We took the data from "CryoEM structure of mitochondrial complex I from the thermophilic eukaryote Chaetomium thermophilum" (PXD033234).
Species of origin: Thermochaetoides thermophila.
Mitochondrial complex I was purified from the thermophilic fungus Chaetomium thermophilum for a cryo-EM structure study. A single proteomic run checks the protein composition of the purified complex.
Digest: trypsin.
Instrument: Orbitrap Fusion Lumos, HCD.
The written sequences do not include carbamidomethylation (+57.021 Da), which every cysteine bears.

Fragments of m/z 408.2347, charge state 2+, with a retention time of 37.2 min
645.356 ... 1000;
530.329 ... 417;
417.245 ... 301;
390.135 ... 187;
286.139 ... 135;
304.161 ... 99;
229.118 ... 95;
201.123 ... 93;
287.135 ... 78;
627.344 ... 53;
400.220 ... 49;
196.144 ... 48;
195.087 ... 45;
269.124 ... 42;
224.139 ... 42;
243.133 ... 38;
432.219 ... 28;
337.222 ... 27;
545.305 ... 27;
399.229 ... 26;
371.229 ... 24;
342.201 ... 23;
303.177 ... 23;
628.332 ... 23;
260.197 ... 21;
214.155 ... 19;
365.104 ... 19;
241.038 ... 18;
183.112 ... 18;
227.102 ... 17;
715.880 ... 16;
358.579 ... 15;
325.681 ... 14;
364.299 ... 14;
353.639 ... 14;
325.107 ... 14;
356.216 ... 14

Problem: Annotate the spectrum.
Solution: y2 (304.161), y3 (417.245), y4 (530.329), y5 (645.356), b3 (286.139), y2-NH3 (287.135), y3-NH3 (400.220), y5-H2O (627.344), y5-NH3 (628.332), int. LD-CO (201.123), int. LD (229.118), int. LE (243.133), int. LDL (342.201), int. LLE (356.216)

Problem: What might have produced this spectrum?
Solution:
* GLDLLER	0.99

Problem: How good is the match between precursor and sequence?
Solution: The theoretical value, m/z 408.2347, yields a relative error of 0.0 ppm.

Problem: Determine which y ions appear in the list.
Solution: y2, y3, y4 and y5.

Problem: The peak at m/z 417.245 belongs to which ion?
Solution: m/z 417.245: y3, the last 3 residues (LER), charge 1+.

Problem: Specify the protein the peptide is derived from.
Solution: Putative phosphoinositide binding protein (CTHT_0051170, G0SDB4, Chaetomium thermophilum), residues 150 to 156.